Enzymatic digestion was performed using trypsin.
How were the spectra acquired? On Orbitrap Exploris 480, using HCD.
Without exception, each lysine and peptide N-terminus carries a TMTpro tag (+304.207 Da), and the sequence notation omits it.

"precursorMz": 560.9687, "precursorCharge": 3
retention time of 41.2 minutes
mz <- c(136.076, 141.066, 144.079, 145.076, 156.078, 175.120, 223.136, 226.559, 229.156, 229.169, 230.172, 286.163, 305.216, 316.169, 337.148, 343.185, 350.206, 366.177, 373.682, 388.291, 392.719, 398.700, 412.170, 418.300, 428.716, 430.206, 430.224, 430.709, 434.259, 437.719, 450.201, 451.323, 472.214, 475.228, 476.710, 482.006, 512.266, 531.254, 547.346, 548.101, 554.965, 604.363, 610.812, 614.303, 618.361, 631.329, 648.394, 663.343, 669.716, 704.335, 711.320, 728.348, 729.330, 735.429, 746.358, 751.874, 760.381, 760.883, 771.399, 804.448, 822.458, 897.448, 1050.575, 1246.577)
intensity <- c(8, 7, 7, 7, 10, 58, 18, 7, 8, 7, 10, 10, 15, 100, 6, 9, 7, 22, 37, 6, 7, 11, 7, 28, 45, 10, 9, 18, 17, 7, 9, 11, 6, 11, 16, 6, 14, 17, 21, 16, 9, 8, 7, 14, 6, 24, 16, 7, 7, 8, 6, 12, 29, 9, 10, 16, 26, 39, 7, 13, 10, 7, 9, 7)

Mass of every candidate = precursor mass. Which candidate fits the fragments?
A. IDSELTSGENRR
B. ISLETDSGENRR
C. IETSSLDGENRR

IETSSLDGENRR, option C. Totals of matched b and y ions: 6 for A, 6 for B and 13 for C.

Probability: 0.99
Fragment matches: 316.17 y5++; 175.12 y1; 373.68 y6++; 729.33 y6-NH3; 418.30 b1; 631.33 y5; 547.35 b2; 223.14 y3++; 648.39 b3; 305.22 intact tag; 614.30 y5-NH3; 804.45 b5-H2O; 728.35 y6-H2O; 746.36 y6; 822.46 b5; 1050.58 b7; 430.22 y7++; 735.43 b4; 554.97 prec-H2O+++; 1246.58 y11-NH3